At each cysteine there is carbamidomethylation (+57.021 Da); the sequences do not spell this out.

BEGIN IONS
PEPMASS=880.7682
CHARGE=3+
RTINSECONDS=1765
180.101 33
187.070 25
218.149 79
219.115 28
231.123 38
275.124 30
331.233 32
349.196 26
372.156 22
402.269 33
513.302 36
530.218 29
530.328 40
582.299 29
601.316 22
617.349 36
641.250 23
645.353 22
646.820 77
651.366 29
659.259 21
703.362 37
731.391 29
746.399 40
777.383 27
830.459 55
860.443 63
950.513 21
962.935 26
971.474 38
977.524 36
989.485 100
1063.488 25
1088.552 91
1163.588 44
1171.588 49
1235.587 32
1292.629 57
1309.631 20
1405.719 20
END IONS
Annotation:
int(GE): 187.070
y_2: 218.149
int(HH): 275.124
y_3: 331.233
b_3-H2O: 349.196
y_4: 402.269
y_5-NH3: 513.302
y_5: 530.328
b_10 2+: 582.299
b_5: 617.349
y_6: 645.353
b_11 2+: 646.820
b_12 2+: 703.362
b_6: 731.391
y_7: 746.399
b_7: 830.459
y_8: 860.443
y_9-H2O: 971.474
b_8: 977.524
y_9: 989.485
y_10: 1088.552
b_10: 1163.588
y_11-CH4SO: 1171.588
y_11: 1235.587
b_11: 1292.629
b_12: 1405.719
Top candidate: TKHHINVFGEELM(ox)VENTDQAIAK, probability 99%
Modified residues: oxidation on M13
Formula: C114H182N32O38S
Precursor mass error: -7.0 ppm
Share of listed intensity explained: 76%
Bond coverage: 16 of 22
Taxon: Flavobacterium johnsoniae
Observed mass: 2639.283 Da

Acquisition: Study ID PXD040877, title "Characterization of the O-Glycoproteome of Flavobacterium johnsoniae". Material from Flavobacterium johnsoniae UW101 was analysed. The sample: strain: UW101; material: soluble fraction; extract: SDS-PAGE gel bands, trypsin digest. Protein digestion was performed with trypsin. Run on Orbitrap Fusion Lumos.